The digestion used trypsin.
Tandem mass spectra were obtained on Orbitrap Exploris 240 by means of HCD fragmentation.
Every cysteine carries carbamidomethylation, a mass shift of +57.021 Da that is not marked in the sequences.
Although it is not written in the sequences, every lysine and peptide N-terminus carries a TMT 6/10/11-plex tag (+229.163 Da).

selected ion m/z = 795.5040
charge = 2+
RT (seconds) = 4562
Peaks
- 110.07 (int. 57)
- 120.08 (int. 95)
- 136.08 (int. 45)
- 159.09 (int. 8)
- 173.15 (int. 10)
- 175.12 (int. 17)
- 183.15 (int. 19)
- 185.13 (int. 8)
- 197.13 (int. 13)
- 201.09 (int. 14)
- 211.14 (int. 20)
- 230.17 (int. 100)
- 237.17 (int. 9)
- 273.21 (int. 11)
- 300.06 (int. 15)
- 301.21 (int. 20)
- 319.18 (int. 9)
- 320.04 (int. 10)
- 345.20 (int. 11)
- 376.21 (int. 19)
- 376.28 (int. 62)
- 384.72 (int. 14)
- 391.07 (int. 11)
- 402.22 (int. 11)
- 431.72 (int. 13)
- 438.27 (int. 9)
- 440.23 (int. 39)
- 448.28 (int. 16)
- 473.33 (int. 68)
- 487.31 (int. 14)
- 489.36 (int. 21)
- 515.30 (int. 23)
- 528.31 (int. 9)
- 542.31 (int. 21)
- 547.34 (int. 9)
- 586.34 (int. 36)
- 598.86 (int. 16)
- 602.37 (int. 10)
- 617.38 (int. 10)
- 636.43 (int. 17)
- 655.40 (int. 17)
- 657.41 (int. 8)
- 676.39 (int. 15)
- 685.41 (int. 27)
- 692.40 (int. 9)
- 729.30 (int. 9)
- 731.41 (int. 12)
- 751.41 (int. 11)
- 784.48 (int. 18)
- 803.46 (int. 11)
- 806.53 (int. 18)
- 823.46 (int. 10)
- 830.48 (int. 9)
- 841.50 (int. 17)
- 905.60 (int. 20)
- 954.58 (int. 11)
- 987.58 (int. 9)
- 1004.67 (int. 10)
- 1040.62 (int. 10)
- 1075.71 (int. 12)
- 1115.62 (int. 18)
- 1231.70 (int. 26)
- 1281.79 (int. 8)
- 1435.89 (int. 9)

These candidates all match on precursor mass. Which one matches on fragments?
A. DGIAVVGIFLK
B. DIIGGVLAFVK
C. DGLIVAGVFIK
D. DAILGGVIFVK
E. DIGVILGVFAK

Option: A; peptide: DGIAVVGIFLK.

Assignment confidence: 0.99
Ion assignments:
m/z 376.28: y1
m/z 489.36: y2
m/z 636.43: y3
m/z 806.53: y5
m/z 905.60: y6
m/z 1004.67: y7
m/z 1075.71: y8
m/z 345.20: b1
m/z 402.22: b2
m/z 515.30: b3
m/z 586.34: b4
m/z 685.41: b5
m/z 784.48: b6
m/z 841.50: b7
m/z 954.58: b8
m/z 487.31: a3
m/z 657.41: a5
m/z 120.08: immonium F
m/z 230.17: cleaved tag